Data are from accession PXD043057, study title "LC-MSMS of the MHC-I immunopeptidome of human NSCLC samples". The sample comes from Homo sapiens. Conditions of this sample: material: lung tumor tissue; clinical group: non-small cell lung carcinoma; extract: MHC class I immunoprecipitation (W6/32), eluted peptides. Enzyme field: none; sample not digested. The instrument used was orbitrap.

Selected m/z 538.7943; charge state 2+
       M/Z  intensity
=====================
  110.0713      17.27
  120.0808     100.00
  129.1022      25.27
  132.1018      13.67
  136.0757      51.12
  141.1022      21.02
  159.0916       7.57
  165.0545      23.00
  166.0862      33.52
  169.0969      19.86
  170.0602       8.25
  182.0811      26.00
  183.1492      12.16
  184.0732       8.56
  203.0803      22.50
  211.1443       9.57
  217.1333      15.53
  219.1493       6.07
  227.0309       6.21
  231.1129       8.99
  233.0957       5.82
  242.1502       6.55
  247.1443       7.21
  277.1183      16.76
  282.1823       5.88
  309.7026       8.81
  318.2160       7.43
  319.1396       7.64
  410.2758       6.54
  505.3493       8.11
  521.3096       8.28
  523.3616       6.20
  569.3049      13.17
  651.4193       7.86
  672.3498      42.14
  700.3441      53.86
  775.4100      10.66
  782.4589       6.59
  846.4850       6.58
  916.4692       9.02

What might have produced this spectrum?
APLKLQMEF
Estimated probability: 99%

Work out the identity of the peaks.
  120.0808 immonium F
  141.1022 a2
  166.0862 y1
  169.0969 b2
  277.1183 y2-H2O
  282.1823 b3
  410.2758 b4
  505.3493 b5-H2O
  523.3616 b5
  651.4193 b6
  782.4589 b7

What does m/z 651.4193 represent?
The ion at m/z 651.4193 is b6, corresponding to the first 6 residues (APLKLQ), charge 1+.

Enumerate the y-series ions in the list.
y1.